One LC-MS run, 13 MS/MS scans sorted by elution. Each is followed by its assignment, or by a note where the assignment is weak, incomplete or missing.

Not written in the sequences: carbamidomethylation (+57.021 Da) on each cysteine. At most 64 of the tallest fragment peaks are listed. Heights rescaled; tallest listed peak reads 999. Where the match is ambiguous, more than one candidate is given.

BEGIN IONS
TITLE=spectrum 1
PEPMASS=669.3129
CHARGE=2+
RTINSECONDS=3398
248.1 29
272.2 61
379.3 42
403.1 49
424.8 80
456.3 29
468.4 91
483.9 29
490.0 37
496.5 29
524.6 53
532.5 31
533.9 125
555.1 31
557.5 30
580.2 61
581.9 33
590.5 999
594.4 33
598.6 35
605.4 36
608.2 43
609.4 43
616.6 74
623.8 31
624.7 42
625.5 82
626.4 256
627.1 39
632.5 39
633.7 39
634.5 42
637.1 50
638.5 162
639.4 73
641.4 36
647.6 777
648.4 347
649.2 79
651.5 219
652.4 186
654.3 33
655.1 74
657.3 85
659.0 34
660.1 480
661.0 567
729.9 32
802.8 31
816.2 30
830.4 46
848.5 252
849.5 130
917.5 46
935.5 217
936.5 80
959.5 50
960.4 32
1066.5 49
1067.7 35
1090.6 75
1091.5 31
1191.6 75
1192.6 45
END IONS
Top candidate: [Carbamyl]-DIMSPSREMTK
Est. probability: 0.85
Next best: another sequence or form (prob. 0.15)
Annotated peaks: y2 248.1, b2 272.2, y3 379.3, b3 403.1, y7^2+ 424.8, y8^2+ 468.4, y9^2+ 533.9, y10^2+ 590.5, p-H2O^2+ 660.1, y7 848.5, y7 isotope 849.5, y8-H2O 917.5, y8 935.5, y8 isotope 936.5, b8 959.5, b8 isotope 960.4, y9 1066.5, y9 isotope 1067.7, b9 1090.6, b9 isotope 1091.5, b10 1191.6, b10 isotope 1192.6

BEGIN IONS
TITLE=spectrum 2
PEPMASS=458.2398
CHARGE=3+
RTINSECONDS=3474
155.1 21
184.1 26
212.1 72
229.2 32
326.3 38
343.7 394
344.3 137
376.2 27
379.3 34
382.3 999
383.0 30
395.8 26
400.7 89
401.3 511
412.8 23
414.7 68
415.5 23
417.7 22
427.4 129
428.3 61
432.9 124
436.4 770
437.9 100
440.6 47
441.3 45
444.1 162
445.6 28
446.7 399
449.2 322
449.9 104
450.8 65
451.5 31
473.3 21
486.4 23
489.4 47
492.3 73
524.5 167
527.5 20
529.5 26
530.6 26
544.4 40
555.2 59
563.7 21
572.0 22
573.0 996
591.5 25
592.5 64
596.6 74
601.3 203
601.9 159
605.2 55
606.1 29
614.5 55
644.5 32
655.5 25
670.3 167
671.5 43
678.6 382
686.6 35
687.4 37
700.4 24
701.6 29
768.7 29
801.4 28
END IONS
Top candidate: K[Carbamyl]GPFVDGHLMTK
Est. probability: 0.60
Next best: [Carbamyl]-KGPFVDGHLMTK (prob. 0.30)
The fragments leave the site open.
Annotated peaks for the leading candidate: b2 229.2, b3 326.3, y6^2+ 343.7, y3 379.3, y10^3+ 382.3, y7^2+ 401.3, b4 473.3, y4 492.3, y9^2+ 524.5, y10^2+ 573.0, y11^2+ 601.3, b6-NH3 670.3, b6 687.4, y7 801.4

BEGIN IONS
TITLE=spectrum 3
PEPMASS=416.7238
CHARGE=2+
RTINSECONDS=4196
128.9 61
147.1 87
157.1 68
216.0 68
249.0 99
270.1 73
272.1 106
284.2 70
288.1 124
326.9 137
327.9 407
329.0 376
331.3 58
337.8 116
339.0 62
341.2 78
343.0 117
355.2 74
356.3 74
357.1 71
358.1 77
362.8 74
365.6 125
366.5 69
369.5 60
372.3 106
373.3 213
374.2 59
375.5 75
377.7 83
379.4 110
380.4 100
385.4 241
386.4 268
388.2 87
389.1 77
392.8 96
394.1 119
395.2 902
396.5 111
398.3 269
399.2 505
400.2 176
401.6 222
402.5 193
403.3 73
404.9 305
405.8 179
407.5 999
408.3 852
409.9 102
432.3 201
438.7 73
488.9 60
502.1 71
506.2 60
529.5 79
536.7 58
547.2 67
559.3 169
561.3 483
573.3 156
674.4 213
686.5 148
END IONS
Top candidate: [Carbamyl]-DIETALK
Est. probability: 0.85
Next best: another sequence or form (prob. 0.15)
Annotated peaks: y1 147.1, b2 272.1, y3 331.3, y6^2+ 337.8, a3 373.3, p-H2O^2+ 407.5, y4 432.3, y5 561.3, b5 573.3, y6 674.4, b6 686.5

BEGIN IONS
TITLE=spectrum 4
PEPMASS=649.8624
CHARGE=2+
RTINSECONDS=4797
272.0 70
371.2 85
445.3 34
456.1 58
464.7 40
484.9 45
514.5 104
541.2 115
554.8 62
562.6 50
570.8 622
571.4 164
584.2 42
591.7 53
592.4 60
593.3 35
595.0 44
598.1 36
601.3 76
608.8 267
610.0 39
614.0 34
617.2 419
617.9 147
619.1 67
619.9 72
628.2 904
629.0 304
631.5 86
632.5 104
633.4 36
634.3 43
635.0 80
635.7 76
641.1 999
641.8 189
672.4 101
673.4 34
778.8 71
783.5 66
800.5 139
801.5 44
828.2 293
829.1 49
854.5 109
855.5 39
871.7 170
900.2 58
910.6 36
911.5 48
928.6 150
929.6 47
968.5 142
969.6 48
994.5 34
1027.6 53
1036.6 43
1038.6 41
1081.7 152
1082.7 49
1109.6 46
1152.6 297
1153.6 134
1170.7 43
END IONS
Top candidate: [Carbamyl]-DIVQQARNLAK
Est. probability: 0.75
Next best: another sequence or form (prob. 0.25)
Annotated peaks: b2 272.0, b3 371.2, y4 445.3, y9^2+ 514.5, b9^2+ 541.2, y10^2+ 570.8, y5 601.3, p-H2O^2+ 641.1, y6 672.4, y6 isotope 673.4, y7-NH3 783.5, y7 800.5, y7 isotope 801.5, b7 854.5, b7 isotope 855.5, y8-H2O 910.6, y8-NH3 911.5, y8 928.6, y8 isotope 929.6, b8 968.5, b8 isotope 969.6, y9 1027.6, b9 1081.7, b9 isotope 1082.7, b10 1152.6, b10 isotope 1153.6

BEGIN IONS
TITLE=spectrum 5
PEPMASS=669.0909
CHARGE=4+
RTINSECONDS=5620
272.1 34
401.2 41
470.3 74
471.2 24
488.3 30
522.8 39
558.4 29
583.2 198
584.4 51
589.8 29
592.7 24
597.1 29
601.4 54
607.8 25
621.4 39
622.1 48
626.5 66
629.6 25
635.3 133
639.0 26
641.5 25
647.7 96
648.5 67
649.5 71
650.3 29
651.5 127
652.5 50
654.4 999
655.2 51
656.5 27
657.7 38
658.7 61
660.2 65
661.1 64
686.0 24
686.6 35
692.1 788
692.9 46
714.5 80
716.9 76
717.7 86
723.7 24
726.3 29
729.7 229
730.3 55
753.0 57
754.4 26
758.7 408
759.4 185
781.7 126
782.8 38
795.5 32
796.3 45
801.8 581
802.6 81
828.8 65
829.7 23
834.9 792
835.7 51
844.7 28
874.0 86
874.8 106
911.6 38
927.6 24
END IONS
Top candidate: [Carbamyl]-EVESLIGRGQEMSQTIHYTPRAK
Est. probability: 0.80
Next best: another sequence or form (prob. 0.20)
Annotated peaks: b2 272.1, b3 401.2, b4 488.3, b5-H2O or y15^3+ 583.2, b5 601.4, y16^3+ 635.3, y11^2+ 651.5, y17^3+ 654.4, y18^3+ 692.1, b6 714.5, y12^2+ 716.9, y20^3+ 758.7, y13^2+ 781.7, y21^3+ 801.8, y22^3+ 834.9, y15^2+ 874.0

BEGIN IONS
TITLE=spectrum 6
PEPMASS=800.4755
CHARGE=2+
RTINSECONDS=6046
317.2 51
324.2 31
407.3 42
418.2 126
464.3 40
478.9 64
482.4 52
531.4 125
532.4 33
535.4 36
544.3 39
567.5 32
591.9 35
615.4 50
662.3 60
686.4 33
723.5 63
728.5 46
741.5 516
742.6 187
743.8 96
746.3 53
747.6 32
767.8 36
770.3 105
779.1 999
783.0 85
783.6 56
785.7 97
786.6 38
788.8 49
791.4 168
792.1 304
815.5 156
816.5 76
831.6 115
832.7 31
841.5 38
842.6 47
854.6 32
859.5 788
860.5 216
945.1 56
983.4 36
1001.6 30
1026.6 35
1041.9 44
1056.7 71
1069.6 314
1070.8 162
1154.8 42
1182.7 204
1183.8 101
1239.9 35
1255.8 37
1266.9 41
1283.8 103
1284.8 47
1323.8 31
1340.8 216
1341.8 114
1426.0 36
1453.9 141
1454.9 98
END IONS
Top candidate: [Carbamyl]-AVSSRTTIPILTGIK
Est. probability: 0.85
Next best: another sequence or form (prob. 0.15)
Annotated peaks: y3 317.2, y4 418.2, y5 531.4, y5 isotope 532.4, b5 544.3, y7-H2O 723.5, b7-H2O 728.5, y7 741.5, y7 isotope 742.6, y14^2+ 743.8, b7 746.3, p-H2O^2+ 791.4, a8 831.6, b8-H2O 841.5, b8-NH3 842.6, y8 854.6, b8 859.5, b8 isotope 860.5, y10 1056.7, b10 1069.6, b10 isotope 1070.8, a11 1154.8, b11 1182.7, b11 isotope 1183.8, a12 1255.8, b12 1283.8, b12 isotope 1284.8, b13-NH3 1323.8, b13 1340.8, b13 isotope 1341.8, a14 1426.0, b14 1453.9, b14 isotope 1454.9

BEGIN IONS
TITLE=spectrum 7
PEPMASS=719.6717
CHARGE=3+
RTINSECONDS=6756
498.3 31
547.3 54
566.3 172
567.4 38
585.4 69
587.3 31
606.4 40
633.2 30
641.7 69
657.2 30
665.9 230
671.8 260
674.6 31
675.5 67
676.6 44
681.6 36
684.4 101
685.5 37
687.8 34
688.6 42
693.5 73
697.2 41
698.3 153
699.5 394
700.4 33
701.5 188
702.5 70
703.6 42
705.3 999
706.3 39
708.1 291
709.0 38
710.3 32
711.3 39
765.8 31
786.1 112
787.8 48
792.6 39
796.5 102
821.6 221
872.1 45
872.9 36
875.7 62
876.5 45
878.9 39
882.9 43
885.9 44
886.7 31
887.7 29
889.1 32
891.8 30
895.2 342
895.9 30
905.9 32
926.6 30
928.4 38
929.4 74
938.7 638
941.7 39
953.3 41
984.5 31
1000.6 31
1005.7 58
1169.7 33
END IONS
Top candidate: [Carbamyl]-THSFAEYAERLQDFANSK
Est. probability: 0.85
Next best: another sequence or form (prob. 0.15)
Annotated peaks: y5 566.3, y5 isotope 567.4, b5 587.3, b11-H2O^2+ or y17-H2O^3+ 665.9, y17^3+ 671.8, b6-H2O 698.3, y13^2+ 786.1, b13^2+ 796.5, y14^2+ 821.6, y15^2+ 895.2, y16^2+ 938.7

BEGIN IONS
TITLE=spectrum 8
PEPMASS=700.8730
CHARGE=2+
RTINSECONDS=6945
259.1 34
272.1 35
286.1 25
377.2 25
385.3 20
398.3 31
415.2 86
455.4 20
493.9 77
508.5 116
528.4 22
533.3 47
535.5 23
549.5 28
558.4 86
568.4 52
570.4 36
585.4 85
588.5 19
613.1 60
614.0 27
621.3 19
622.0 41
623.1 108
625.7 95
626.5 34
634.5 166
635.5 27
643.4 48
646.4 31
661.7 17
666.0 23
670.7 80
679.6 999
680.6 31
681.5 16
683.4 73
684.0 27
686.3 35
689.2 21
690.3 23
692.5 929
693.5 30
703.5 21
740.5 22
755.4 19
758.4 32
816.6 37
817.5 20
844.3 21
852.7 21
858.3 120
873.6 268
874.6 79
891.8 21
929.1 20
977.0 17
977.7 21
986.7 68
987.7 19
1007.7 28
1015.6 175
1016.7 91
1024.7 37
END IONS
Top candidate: [Carbamyl]-LEELGLGLRKDD
Est. probability: 0.85
Next best: another sequence or form (prob. 0.15)
Annotated peaks: b2 286.1, y3 377.2, b3 415.2, b4 528.4, y4 533.3, y10^2+ 558.4, b5 585.4, y11^2+ 623.1, b11^2+ 634.5, y5 646.4, y6 703.5, b7 755.4, y7 816.6, y7 isotope 817.5, y8 873.6, y8 isotope 874.6, y9 986.7, y9 isotope 987.7, b9-NH3 1007.7, b9 1024.7

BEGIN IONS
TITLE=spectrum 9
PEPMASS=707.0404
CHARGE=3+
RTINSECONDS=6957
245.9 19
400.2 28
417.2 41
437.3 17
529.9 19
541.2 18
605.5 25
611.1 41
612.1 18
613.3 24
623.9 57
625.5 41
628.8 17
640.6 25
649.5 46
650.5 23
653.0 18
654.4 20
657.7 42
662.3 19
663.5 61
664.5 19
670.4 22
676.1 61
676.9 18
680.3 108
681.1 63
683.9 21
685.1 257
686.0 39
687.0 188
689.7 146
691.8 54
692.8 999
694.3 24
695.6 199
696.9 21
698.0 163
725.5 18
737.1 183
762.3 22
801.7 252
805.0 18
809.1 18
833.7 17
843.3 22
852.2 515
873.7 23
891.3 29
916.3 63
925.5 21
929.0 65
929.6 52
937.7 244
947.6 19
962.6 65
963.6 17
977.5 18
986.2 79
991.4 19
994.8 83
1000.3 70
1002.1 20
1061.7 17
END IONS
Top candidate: MNK[Carbamyl]TELINAVAEASELSKK
Est. probability: 0.70
Next best: [Carbamyl]-MNKTELINAVAEASELSKK (prob. 0.20)
The fragments leave the site open.
Annotated peaks for the leading candidate: b3-NH3 400.2, b3 417.2, y12^2+ 623.9, y13^2+ 680.3, y14^2+ 737.1, y7 762.3, y15^2+ 801.7, y16^2+ 852.2, y17^2+ 937.7, y9 962.6, y9 isotope 963.6, y18^2+ 994.8

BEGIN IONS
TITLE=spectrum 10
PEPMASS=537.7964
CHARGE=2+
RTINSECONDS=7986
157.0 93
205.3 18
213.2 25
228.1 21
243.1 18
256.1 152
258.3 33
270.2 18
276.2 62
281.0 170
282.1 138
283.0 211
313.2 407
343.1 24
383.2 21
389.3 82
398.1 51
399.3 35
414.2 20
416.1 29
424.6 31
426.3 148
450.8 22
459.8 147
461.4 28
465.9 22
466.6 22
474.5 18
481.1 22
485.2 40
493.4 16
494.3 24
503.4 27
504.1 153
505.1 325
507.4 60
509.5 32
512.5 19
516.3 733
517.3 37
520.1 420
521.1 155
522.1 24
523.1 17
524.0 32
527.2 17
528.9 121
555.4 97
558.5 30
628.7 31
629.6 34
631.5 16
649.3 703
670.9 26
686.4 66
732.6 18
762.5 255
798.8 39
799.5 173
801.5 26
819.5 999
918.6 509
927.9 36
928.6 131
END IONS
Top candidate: [Carbamyl]-LVGLEMIEK
Est. probability: 0.90
Next best: n/a
Annotated peaks: b1 157.0, b2 256.1, y2-H2O 258.3, y2 276.2, b3 313.2, y3 389.3, b4 426.3, y8^2+ 459.8, p-H2O^2+ 528.9, b5 555.4, y5 649.3, b6 686.4, y6 762.5, b7 799.5, y7-H2O 801.5, y7 819.5, y8 918.6, b8 928.6

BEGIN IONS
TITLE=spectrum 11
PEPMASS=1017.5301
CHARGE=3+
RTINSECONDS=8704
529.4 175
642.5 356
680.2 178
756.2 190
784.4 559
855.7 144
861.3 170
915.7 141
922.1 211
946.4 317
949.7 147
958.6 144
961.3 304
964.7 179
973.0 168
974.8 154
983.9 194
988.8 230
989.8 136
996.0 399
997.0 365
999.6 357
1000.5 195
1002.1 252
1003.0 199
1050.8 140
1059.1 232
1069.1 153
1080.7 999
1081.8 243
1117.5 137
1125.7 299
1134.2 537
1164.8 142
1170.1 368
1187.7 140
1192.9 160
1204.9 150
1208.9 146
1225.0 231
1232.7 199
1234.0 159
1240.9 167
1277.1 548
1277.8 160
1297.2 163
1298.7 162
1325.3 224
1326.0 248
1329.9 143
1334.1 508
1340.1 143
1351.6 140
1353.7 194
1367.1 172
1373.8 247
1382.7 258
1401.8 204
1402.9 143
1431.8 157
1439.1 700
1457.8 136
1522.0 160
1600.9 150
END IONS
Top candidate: [Carbamyl]-NNILSQASQAM[Oxidation]LAQANQQPQNVLQLLR
Est. probability: 0.80
Next best: another sequence or form (prob. 0.20)
Annotated peaks: y4 529.4, y5 642.5, b7 784.4, y7 855.7, y15^2+ 861.3, b17^2+ 922.1, b9 999.6, b9 isotope 1000.5, y9 1080.7, y9 isotope 1081.8, y20^2+ 1134.2, y21^2+ 1170.1, y10 1208.9, y22^2+ 1234.0, y23^2+ 1277.1, b24^2+ 1326.0, y24^2+ 1334.1, b13 1401.8, b13 isotope 1402.9, b26^2+ 1439.1, y13 1522.0, b15 1600.9

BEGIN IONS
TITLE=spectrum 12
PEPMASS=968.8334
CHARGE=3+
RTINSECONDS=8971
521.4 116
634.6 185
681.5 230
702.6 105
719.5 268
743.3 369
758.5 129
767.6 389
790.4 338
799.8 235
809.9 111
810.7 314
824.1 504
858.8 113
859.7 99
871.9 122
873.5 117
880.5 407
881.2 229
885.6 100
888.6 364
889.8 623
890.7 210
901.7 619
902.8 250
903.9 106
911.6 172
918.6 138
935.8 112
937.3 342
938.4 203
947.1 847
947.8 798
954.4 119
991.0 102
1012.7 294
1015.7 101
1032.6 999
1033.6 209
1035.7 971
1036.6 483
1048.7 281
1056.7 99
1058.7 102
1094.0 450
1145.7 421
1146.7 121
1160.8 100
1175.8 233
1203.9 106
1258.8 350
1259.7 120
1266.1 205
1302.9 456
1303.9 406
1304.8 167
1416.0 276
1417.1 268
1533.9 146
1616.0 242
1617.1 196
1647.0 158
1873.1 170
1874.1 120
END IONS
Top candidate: no reliable match

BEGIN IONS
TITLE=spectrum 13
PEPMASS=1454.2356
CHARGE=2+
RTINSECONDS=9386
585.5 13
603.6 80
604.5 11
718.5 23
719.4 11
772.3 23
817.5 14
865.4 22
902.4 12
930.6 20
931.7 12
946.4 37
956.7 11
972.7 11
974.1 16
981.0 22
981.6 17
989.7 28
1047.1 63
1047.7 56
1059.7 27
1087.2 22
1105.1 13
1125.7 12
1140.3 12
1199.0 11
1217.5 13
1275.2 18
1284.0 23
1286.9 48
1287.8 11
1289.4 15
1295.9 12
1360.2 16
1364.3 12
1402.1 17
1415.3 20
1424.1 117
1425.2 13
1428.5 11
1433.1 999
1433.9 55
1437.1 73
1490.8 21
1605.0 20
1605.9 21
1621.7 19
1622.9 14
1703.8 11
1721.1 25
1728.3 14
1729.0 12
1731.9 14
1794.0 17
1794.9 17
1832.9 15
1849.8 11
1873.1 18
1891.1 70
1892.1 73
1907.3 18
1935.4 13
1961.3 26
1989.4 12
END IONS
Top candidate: [Carbamyl]-GLQGLSTDSDYGLRDVQELVDLLTEK
Est. probability: 0.85
Next best: another sequence or form (prob. 0.15)
Annotated peaks: y5 603.6, y5 isotope 604.5, y6 718.5, y6 isotope 719.4, y16^2+ 946.4, y18^2+ 1047.1, y9 1059.7, y23^2+ 1284.0, y11 1286.9, y11 isotope 1287.8, b15-NH3 1605.0, b15-NH3 isotope 1605.9, b16 1721.1, y16 1891.1, y16 isotope 1892.1

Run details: Taxon: Bacillus subtilis subsp. subtilis str. 168. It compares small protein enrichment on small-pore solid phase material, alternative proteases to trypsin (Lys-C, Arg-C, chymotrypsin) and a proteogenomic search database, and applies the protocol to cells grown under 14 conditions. Conditions of this sample: strain: 168 trp+; material: cells; extract: Lys-C digest; method: LTQ Orbitrap Elite, CID. Protease: trypsin. The fragmentation method was CID. The fragment scans are low resolution (about ±0.5 m/z).